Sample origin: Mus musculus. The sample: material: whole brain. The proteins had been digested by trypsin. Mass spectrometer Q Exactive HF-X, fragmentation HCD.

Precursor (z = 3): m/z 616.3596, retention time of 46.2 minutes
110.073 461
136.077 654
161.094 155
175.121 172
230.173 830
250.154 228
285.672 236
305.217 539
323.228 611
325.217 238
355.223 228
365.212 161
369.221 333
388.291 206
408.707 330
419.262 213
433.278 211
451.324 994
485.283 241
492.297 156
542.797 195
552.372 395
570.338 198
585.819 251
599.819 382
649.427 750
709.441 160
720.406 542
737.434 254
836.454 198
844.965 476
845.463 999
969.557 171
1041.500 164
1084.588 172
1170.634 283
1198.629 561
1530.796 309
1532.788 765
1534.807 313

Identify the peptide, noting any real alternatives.
1. (tmtpro)-RFEPYSNPTK(tmtpro): 0.98

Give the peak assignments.
136.08 [imm(Y)], 305.22 [cleaved tag], 325.22 [y3++], 369.22 [b3++], 451.32 [y1], 542.80 [b6++], 552.37 [y2], 599.82 [b7++], 649.43 [y3], 709.44 [a3], 720.41 [b3-NH3], 737.43 [b3], 1084.59 [b6], 1170.63 [a7], 1198.63 [b7]

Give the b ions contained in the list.
b3, b6 and b7.